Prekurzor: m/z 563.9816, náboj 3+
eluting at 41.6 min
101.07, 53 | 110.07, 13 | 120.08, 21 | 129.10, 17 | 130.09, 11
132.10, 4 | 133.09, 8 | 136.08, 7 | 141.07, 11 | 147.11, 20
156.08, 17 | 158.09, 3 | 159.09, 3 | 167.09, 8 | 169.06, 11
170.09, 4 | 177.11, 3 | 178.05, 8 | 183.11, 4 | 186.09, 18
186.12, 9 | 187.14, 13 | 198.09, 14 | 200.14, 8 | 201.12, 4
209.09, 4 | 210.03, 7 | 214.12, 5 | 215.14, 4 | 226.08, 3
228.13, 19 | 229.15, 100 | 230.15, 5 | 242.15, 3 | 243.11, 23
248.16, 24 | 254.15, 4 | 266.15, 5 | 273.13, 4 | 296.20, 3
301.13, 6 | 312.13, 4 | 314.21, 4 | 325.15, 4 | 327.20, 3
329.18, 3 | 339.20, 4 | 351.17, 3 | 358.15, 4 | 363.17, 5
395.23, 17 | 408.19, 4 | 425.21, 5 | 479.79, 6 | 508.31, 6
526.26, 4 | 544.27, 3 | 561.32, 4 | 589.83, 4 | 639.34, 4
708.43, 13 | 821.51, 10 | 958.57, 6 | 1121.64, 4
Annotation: [(147.11, "y1"), (248.16, "y2"), (395.23, "y3"), (508.31, "y4"), (708.43, "y6"), (821.51, "y7"), (958.57, "y8"), (479.79, "y8 2+"), (1121.64, "y9"), (561.32, "y9 2+"), (243.11, "b2"), (129.10, "y1-H2O"), (130.09, "y1-NH3"), (230.15, "y2-H2O"), (226.08, "b2-NH3"), (101.07, "a1"), (183.11, "int(IS-H2O)"), (186.12, "int(NV-CO)"), (200.14, "int(NL-CO)"), (201.12, "int(IS)"), (214.12, "int(NV)"), (228.13, "int(NL)"), (273.13, "int(YH-CO)"), (296.20, "int(ISI-H2O)"), (301.13, "int(YH)"), (314.21, "int(ISI)"), (327.20, "int(LNV)"), (110.07, "imm H"), (120.08, "imm F"), (136.08, "imm Y")]
Ranking:
* [+57.0215]-ANLNVYHISIIFTK	fair
Observed mass: 1688.923 Da

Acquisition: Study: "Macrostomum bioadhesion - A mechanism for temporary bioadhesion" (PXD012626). Taxon: Macrostomum lignano. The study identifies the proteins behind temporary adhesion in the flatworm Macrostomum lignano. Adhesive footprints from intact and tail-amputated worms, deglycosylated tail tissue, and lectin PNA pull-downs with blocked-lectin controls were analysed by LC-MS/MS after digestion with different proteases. Conditions of this sample: strain: DV1; material: adhesive footprints. Protease: trypsin. The peptide ions were fragmented by HCD; the mass spectrometer was Q Exactive.